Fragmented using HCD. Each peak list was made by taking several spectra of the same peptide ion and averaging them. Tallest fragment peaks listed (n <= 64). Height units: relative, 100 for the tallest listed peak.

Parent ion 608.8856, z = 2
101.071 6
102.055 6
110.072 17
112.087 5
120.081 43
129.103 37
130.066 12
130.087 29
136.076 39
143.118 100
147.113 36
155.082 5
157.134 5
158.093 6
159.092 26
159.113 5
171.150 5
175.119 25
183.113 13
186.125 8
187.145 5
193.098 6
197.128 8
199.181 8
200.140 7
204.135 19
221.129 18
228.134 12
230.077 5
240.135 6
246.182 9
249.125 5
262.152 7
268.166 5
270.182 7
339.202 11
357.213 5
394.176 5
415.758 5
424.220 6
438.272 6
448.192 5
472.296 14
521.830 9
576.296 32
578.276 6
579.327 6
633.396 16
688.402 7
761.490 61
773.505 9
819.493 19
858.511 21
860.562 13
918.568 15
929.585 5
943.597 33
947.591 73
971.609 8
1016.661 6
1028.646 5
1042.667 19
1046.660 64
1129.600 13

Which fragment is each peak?
268.166 y_2 +VK-[+21.9819], 438.272 y_4 +GI, 761.490 y_7 +PII, 860.562 y_8 +V, 947.591 y_9 +S, 1046.660 y_10 +V, 270.182 b_3 +AVV, 357.213 b_4 +S, 929.585 y_9-H2O, 1028.646 y_10-H2O, 339.202 b_4-H2O, 143.118 a_2

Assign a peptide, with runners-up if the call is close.
AVVSVPIIGIVK + a sodium ion in place of a proton (+21.982 Da) (site open) (almost certain)

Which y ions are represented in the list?
y2, y4, y7, y8, y9 and y10.